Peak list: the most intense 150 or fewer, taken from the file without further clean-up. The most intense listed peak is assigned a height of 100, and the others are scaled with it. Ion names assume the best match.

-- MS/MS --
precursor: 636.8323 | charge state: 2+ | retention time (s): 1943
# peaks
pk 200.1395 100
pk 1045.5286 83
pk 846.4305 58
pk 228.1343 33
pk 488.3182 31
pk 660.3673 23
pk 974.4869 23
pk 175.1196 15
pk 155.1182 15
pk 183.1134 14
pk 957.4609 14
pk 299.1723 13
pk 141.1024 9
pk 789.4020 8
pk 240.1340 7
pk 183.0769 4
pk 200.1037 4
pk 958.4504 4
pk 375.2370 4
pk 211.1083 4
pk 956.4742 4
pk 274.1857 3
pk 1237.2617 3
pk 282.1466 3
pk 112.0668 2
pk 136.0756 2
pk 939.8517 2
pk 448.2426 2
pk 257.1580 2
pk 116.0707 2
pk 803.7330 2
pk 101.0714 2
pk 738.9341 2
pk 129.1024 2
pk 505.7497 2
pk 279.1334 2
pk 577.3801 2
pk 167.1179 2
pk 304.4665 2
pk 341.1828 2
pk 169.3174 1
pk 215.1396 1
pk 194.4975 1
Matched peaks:
y1 +R	175.1196
y2 +V	274.1857
y3 +T	375.2370
y4 +L	488.3182
y6 +GD	660.3673
y7 +E	789.4020
y8 +G	846.4305
y9 +Q	974.4869
y10 +A	1045.5286
b2 +NI	228.1343
b3 +A	299.1723
y2-NH3	257.1580
y9-H2O	956.4742
y9-NH3	957.4609
b2-NH3	211.1083
b3-NH3	282.1466
a2	200.1395
internal AQ	200.1037
internal LT	215.1396
imm(Q)	101.0714
Best hit: NIAQGEGDLTVR
Confidence: 99%
Mods: none; Chemical formula: C52H89N17O20; Theoretical neutral mass: 1271.6470 Da; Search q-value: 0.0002; Order taken from the database: N1-I2, G7-D8

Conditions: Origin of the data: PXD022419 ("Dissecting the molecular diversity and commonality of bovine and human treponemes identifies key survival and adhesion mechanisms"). Sample details: organism: Treponema pedis; material: cell pellet. Digestion was done with trypsin. The data come from Q Exactive.